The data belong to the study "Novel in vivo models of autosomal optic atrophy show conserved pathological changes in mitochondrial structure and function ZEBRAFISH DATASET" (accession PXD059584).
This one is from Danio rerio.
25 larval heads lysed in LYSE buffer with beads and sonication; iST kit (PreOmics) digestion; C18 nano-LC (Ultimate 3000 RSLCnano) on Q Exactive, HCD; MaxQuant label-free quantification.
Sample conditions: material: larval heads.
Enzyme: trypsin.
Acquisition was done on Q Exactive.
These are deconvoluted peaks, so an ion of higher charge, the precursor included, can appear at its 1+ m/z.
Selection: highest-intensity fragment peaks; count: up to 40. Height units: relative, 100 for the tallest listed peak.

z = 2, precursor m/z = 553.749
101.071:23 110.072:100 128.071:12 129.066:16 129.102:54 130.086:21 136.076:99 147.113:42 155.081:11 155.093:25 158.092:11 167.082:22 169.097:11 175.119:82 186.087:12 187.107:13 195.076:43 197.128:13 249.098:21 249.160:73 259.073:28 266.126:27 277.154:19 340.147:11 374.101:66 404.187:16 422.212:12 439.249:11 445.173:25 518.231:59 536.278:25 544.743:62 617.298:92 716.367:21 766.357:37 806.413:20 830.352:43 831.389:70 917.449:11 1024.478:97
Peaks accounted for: {"101.071": "a1", "158.092": "y1-17", "175.119": "y1", "259.073": "b2-17", "374.101": "b3-17", "404.187": "y3", "518.231": "y4", "544.743": "precursor-18^2+", "617.298": "y5", "716.367": "y6", "831.389": "y7"}
Top candidate: QM[Oxidation]DVVNNDR (99%)
Modifications: oxidation on M2; Elemental formula: C42H71N15O18S; Calculated mass: 1105.4822 Da; Backbone bonds with an ion: 6 of 8; Precursor neutral mass: 1105.483 Da